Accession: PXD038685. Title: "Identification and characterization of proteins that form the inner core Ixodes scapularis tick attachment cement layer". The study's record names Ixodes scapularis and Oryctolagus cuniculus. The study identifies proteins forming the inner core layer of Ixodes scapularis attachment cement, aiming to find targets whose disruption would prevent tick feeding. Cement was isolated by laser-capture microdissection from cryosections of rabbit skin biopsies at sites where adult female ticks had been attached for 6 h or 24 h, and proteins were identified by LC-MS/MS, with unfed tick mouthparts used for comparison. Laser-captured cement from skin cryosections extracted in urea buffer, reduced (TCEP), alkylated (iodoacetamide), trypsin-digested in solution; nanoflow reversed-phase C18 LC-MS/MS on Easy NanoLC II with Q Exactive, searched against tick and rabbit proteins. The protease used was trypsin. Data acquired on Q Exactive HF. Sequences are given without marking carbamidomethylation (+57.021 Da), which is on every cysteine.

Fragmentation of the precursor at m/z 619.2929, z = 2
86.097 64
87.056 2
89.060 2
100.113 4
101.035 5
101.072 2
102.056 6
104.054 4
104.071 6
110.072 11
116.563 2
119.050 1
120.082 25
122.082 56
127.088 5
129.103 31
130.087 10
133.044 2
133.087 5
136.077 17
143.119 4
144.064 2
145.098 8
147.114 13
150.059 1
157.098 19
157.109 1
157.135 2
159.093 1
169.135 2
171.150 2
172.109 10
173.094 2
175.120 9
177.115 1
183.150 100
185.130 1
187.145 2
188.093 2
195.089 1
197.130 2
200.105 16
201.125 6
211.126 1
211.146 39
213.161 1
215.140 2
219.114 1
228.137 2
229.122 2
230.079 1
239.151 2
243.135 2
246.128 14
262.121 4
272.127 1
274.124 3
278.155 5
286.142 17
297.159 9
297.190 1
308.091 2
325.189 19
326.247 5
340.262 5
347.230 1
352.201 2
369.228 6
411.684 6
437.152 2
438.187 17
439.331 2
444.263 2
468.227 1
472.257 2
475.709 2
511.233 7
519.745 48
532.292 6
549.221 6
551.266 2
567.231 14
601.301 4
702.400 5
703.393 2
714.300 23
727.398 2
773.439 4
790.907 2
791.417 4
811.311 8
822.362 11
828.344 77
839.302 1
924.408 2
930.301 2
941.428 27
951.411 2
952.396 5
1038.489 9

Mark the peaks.
147.114 (y1 +K) | 278.155 (y2 +M) | 438.187 (y3 +C) | 567.231 (y4 +E) | 714.300 (y5 +F) | 828.344 (y6 +N) | 941.428 (y7 +L) | 1038.489 (y8 +P) | 519.745 (y8^2) | 101.035 (b1 +(+43.01)-G) | 200.105 (b2 +V) | 297.159 (b3 +P) | 129.103 (y1-H2O) | 130.087 (y1-NH3) | 549.221 (y4-H2O) | 811.311 (y6-NH3) | 924.408 (y7-NH3) | 511.233 (y8-NH3^2) | 172.109 (a2) | 169.135 (int. VP-CO) | 183.150 (int. PL-CO) | 197.130 (int. VP) | 211.146 (int. PL) | 228.137 (int. LN) | 262.121 (int. NF) | 325.189 (int. PLN) | 437.152 (int. FEC) | 472.257 (int. PLNF) | 601.301 (int. PLNFE) | 86.097 (Imm-L/I) | 87.056 (Imm-N) | 102.056 (Imm-E) | 104.054 (Imm-M) | 120.082 (Imm-F) | 133.044 (Imm-C(cam))

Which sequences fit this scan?
(+43.01)-GVPLNFECMK, 85%; alternatively something else, 15%

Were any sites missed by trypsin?
No missed sites.

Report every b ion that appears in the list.
b1, b2 and b3.